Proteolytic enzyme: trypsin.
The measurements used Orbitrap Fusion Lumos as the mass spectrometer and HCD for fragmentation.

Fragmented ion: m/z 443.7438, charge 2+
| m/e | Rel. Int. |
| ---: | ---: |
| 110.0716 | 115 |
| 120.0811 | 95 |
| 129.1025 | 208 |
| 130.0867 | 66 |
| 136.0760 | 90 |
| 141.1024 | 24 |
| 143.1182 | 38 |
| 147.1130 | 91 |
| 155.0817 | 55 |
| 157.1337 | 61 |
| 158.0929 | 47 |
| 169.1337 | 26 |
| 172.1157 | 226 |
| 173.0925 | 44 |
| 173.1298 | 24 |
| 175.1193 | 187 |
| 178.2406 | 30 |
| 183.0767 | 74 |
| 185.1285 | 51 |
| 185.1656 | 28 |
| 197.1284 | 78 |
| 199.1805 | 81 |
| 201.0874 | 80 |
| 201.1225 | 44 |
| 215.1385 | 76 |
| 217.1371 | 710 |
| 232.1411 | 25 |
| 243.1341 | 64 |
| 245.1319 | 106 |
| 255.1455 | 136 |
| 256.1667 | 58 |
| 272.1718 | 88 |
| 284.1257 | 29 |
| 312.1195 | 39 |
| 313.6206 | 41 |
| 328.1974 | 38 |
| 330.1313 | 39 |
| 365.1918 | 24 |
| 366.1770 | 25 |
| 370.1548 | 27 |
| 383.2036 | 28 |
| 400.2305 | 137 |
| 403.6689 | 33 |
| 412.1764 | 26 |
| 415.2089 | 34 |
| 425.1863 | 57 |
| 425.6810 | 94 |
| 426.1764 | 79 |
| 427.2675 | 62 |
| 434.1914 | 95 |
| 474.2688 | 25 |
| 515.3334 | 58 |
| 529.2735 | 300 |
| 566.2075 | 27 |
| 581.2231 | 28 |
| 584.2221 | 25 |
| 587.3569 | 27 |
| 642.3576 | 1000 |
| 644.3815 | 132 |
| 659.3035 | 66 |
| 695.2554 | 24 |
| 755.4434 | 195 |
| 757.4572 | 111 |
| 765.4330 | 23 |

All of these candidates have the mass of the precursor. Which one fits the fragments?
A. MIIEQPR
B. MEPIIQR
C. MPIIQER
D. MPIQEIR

A

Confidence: 99%
Ion assignments: 642.3576: y(5)+, 217.1371: a(2)+, 529.2735: y(4)+, 755.4434: y(6)+, 175.1193: y(1)+, 400.2305: y(3)+, 255.1455: y(2)-NH3+, 245.1319: b(2)+, 272.1718: y(2)+, 215.1385: internal IE-CO, 243.1341: internal IE, 158.0929: y(1)-NH3+, 383.2036: y(3)-NH3+